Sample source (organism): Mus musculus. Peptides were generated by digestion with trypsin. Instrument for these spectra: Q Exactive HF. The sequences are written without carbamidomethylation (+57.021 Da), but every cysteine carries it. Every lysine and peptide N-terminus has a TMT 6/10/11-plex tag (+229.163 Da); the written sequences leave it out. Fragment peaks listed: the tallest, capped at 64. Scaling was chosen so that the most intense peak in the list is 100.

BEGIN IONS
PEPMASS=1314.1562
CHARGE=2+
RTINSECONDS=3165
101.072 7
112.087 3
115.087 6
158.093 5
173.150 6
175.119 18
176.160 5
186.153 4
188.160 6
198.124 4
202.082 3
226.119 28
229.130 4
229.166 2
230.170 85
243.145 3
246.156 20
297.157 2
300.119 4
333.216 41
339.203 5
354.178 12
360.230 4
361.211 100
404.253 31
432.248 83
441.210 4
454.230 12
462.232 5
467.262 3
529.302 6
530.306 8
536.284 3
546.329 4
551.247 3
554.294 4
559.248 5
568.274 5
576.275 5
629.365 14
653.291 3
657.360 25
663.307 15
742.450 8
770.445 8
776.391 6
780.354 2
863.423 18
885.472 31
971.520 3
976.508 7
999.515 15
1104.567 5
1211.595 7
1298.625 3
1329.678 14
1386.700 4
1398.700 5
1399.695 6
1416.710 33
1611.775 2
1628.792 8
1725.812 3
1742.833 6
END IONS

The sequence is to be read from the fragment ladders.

The uncharged mass of the precursor at m/z 1314.1562 (2+) is 2626.298 Da.

Start at 19.018 (water plus a proton) and follow the y series from the C-terminus:
y1 175.119: +156.101 = R
y2 246.156: +71.037 = A
y4 462.232: +216.076 = a mass that would fit D + T, or E + S
y5 576.275: +114.043 = N
y6 663.307: +87.032 = S
y7 776.391: +113.084 = L/I
y8 863.423: +87.032 = S
y9 976.508: +113.085 = L/I
y10 1104.567: +128.059 = Q
y12 1329.678: +225.111 = a mass that would fit P + Q
y13 1416.710: +87.032 = S
y15 1628.792: +212.082 = a mass that would fit D + P
y16 1742.833: +114.041 = N
Taking the last y ion from MH+ leaves 884.47 = an open gap

b fragments, read from the N-terminus, starting with one proton (1.007):
b1 361.211: +360.204 = M with the terminal +229.16
b2 432.248: +71.037 = A
b3 529.302: +97.054 = P
b4 657.360: +128.058 = Q
b5 770.445: +113.085 = L/I
b6 885.472: +115.027 = D
b7 999.515: +114.043 = N
b9 1211.595: +212.080 = a mass that would fit D + P
b10 1298.625: +87.030 = S

Combined: MAPQLDN<212.080>S<225.111>QLSLSN<216.076>AR. These steps give only the mass of each gap. Leu and Ile weigh the same, so both are written L.

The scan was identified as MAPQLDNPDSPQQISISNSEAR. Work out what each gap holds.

212.080 = PD (calculated 212.080)
225.111 = PQ (calculated 225.111)
216.076 = SE (calculated 216.075)
The peptide's calculated mass is 2626.286 Da.

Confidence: 99%
Peak identities:
175.119: y1
246.156: y2
462.232: y4
576.275: y5
663.307: y6
776.391: y7
863.423: y8
976.508: y9
1104.567: y10
1329.678: y12
1416.710: y13
1628.792: y15
1742.833: y16
361.211: b1
432.248: b2
529.302: b3
657.360: b4
770.445: b5
885.472: b6
999.515: b7
1211.595: b9
1298.625: b10
158.093: y1-NH3
229.130: y2-NH3
559.248: y5-NH3
1398.700: y13-H2O
1399.695: y13-NH3
1611.775: y15-NH3
1725.812: y16-NH3
333.216: a1
404.253: a2
629.365: a4
742.450: a5
971.520: a7
198.124: int. PQ-CO
202.082: int. SN
226.119: int. PQ
297.157: int. APQ
300.119: int. PDS
339.203: int. PQL
354.178: int. PQQ
441.210: int. SPQQ
454.230: int. PQLD
467.262: int. PQQI
554.294: int. PQQIS
568.274: int. PQLDN
653.291: int. PDSPQQ
101.072: Q immonium
112.087: R-NH3 immonium
230.170: cleaved tag